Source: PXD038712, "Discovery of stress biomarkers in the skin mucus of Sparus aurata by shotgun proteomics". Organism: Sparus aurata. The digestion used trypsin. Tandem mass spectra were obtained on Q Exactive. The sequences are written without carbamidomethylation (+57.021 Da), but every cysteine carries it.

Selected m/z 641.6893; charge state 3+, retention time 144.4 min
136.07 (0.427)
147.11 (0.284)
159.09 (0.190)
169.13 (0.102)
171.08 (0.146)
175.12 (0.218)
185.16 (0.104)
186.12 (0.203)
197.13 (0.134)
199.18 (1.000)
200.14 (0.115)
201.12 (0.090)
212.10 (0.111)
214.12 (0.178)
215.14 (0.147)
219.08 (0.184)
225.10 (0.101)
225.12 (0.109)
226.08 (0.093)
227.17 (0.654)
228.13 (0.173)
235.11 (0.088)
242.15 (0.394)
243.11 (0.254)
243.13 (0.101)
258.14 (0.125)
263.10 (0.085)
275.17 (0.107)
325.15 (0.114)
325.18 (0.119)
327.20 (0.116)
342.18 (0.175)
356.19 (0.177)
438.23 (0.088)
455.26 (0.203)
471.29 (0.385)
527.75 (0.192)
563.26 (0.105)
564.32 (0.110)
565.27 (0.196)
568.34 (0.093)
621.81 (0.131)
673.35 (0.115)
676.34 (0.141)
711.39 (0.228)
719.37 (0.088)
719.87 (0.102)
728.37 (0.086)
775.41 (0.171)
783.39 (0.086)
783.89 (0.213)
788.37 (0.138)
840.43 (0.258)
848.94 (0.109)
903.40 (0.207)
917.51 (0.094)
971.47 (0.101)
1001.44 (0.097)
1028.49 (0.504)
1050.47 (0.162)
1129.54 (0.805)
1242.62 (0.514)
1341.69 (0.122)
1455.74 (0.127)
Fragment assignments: 147.11 y1, 564.32 y4, 711.39 y5, 840.43 y6, 971.47 y7, 1028.49 y8, 1129.54 y9, 565.27 y9++, 1242.62 y10, 621.81 y10++, 1341.69 y11, 1455.74 y12, 728.37 y12++, 848.94 y14++, 227.17 b2, 719.37 y12-H2O++, 783.39 y13-H2O++, 783.89 y13-NH3++, 199.18 a2, 186.12 NV-CO internal, 197.13 IT-H2O internal, 214.12 NV internal, 215.14 IT internal, 242.15 LQ internal, 243.11 QN internal, 327.20 NVI internal, 342.18 QNV internal, 356.19 LQN internal, 455.26 LQNV internal, 719.87 y12-H2O++ M+1
Likeliest peptide: ILLQNVITGMEFNFRK
Conf.: very strong, 99%
Modified residues: none | Elemental formula: C88H143N23O23S | Calculated mass: 1922.0448 Da | Precursor mass error: +0.7 ppm | Backbone bonds with an ion: 11 of 15 | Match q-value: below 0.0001 | Species: Sparus aurata | Measured neutral mass: 1922.046 Da | Residues whose order the peaks leave open: L3-Q4, N13-R15